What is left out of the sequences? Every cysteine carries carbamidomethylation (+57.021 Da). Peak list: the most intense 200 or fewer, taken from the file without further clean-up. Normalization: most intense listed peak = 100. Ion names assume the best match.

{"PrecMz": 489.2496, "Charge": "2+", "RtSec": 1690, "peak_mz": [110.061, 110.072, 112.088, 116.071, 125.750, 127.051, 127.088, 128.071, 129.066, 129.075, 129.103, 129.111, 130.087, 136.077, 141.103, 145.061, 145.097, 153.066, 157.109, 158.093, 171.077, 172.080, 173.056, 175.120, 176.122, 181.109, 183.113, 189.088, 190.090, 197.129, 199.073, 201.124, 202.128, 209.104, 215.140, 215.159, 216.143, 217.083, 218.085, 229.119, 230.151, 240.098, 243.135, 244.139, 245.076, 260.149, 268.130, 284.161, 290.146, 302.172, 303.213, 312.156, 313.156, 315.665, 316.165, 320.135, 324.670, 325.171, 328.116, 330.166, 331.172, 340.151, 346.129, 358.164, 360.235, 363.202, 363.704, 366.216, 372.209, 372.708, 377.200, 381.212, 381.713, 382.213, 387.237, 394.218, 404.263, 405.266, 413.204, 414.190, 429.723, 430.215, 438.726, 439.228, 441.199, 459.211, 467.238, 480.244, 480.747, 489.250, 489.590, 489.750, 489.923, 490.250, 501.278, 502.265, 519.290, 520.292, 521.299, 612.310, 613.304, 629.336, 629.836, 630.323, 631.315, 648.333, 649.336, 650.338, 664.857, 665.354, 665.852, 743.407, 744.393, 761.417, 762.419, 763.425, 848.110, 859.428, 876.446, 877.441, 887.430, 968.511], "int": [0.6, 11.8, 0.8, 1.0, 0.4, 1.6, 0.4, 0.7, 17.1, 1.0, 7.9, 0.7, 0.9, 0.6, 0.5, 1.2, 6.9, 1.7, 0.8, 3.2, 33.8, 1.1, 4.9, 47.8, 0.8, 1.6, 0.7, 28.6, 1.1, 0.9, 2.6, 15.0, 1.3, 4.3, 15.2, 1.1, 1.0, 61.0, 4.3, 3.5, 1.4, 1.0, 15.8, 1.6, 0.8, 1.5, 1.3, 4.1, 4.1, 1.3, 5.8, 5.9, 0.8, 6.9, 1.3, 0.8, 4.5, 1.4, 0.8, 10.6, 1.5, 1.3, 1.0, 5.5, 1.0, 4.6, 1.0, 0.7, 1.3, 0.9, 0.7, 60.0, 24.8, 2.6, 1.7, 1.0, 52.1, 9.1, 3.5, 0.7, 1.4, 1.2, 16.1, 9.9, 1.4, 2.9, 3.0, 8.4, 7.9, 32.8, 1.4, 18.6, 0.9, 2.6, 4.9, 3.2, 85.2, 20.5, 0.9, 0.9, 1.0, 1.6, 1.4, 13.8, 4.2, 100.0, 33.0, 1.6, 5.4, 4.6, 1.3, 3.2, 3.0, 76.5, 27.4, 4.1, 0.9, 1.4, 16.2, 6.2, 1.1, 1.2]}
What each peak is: 175.120 y1 +R, 303.213 y2 +K, 404.263 y3 +T, 519.290 y4 +D, 260.149 y4^2+, 648.333 y5 +E, 324.670 y5^2+, 761.417 y6 +L, 381.212 y6^2+, 876.446 y7 +D, 438.726 y7^2+, 217.083 b2 +TD, 330.166 b3 +L, 459.211 b4 +E, 157.109 y1-H2O, 158.093 y1-NH3, 387.237 y3-NH3, 501.278 y4-H2O, 502.265 y4-NH3, 630.323 y5-H2O, 315.665 y5-H2O^2+, 743.407 y6-H2O, 744.393 y6-NH3, 372.209 y6-H2O^2+, 429.723 y7-H2O^2+, 430.215 y7-NH3^2+, 199.073 b2-H2O, 312.156 b3-H2O, 441.199 b4-H2O, 189.088 a2, 302.172 a3, 480.244 parent-H2O^2+, 489.250 parent^2+, 201.124 int DL-CO, 215.140 int LE-CO, 229.119 int DL, 230.151 int TK, 243.135 int LE, 245.076 int ED, 340.151 int DLE-H2O, 358.164 int DLE, 112.088 R-NH3 immonium, 176.122 y1 iso1, 190.090 a2 iso1, 202.128 int DL-CO iso1, 216.143 int LE-CO iso1, 218.085 b2 iso1, 244.139 int LE iso1, 313.156 b3-H2O iso1, 316.165 y5-H2O^2+ iso1, 325.171 y5^2+ iso1, 331.172 b3 iso1, 372.708 y6-H2O^2+ iso1, 381.713 y6^2+ iso1, 382.213 y6^2+ iso2, 405.266 y3 iso1, 439.228 y7^2+ iso1, 480.747 parent-H2O^2+ iso1, 489.750 parent^2+ iso1, 490.250 parent^2+ iso2, 520.292 y4 iso1, 521.299 y4 iso2, 649.336 y5 iso1, 650.338 y5 iso2, 762.419 y6 iso1, 763.425 y6 iso2, 877.441 y7 iso1
Possible identities:
* TDLEDTKR, 99%
Mods: none
Theoretical neutral mass: 976.4825 Da
Mass error: +2.2 ppm
Matched intensity: 85%
Neutral mass: 976.485 Da

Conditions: Origin (species): Homo sapiens. Precursor fragmentation: HCD.